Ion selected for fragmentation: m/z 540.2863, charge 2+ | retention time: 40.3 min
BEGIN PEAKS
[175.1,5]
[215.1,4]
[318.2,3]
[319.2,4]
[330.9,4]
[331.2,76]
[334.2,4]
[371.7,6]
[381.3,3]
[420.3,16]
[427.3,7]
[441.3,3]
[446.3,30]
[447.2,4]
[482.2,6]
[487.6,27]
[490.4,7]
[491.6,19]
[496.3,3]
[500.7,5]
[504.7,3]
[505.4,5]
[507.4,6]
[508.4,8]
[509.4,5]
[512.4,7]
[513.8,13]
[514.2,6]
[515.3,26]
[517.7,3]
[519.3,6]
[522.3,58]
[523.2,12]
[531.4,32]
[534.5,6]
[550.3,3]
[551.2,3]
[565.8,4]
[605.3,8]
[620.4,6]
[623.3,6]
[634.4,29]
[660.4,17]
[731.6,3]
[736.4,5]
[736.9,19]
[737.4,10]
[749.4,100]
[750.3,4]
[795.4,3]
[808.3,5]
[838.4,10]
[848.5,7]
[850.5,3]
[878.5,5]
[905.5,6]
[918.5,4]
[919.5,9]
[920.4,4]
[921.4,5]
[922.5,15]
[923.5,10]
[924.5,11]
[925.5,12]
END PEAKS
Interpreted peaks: y1 at 175.1, y3 at 331.2, y4 at 446.3, y6 at 660.4, b1 at 420.3, b2 at 519.3, b3 at 634.4, b4 at 749.4, b5 at 848.5, b6 at 905.5, prec-H2O++ at 531.4, y4 iso1 at 447.2, b4 iso1 at 750.3
Top candidate: (tmtpro)-DVDDVGR 99%
Formula: C38[13C]7H75N11[15N]2O17 | Monoisotopic mass: 1078.5579 Da | Precursor error: +0.1 ppm | Explained intensity: 44% | Taxon: Streptomyces formicae | Order not shown by the fragments: none

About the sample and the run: Organism of origin: Streptomyces formicae. Conditions of this sample: material: whole-cell biomass; medium: SFM agar; time: 5 days growth. Digestion protease: trypsin. Instrument and fragmentation method: Orbitrap Eclipse, CID. Fragment masses are of low resolution, good to about 0.5 m/z.